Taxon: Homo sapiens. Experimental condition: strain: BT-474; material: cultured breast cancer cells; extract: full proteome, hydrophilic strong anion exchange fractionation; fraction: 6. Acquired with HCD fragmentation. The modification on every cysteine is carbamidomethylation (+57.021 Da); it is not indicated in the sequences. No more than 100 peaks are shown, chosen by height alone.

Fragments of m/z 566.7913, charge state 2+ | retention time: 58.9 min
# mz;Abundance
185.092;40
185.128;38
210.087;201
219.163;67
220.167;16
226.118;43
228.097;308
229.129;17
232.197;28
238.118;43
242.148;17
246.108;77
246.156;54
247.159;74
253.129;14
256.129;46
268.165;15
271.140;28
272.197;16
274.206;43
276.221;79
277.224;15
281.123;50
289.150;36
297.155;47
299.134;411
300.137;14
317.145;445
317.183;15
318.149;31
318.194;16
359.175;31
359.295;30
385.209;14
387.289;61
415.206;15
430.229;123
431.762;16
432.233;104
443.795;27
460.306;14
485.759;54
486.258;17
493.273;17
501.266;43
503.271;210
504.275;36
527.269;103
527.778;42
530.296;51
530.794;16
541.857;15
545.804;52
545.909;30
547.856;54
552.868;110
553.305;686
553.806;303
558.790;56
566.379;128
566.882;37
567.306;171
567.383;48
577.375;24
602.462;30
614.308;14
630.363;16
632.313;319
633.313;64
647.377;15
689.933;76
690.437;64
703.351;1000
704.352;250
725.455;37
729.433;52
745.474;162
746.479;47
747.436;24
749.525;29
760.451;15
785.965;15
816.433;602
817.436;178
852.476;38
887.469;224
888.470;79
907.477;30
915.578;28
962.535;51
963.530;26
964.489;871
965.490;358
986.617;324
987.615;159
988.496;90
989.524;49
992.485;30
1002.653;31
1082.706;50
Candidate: (carb)-TTAIAEAWAR
P(correct): 99%
Molecular formula: C49H77N15O16 | Calculated monoisotopic mass: 1131.5673 Da | Precursor error: +0.7 ppm | Measured neutral mass: 1131.568 Da | Stretches of unproven order: T1-T2, A9-R10
Peak annotations:
185.13 AI internal
228.10 b2-H2O
229.13 y2-NH3
246.11 b2
246.16 y2
289.15 a3
299.13 b3-H2O
300.14 b3-H2O 13C
317.15 b3
318.15 b3 13C
385.21 AIAE internal
415.21 y3-NH3
430.23 b4
432.23 y3
485.76 y9-H2O^2
486.26 y9-H2O^2 13C
501.27 b5
503.27 y4
504.28 y4 13C
614.31 y5-H2O
632.31 y5
633.31 y5 13C
703.35 y6
704.35 y6 13C
816.43 y7
817.44 y7 13C
887.47 y8
888.47 y8 13C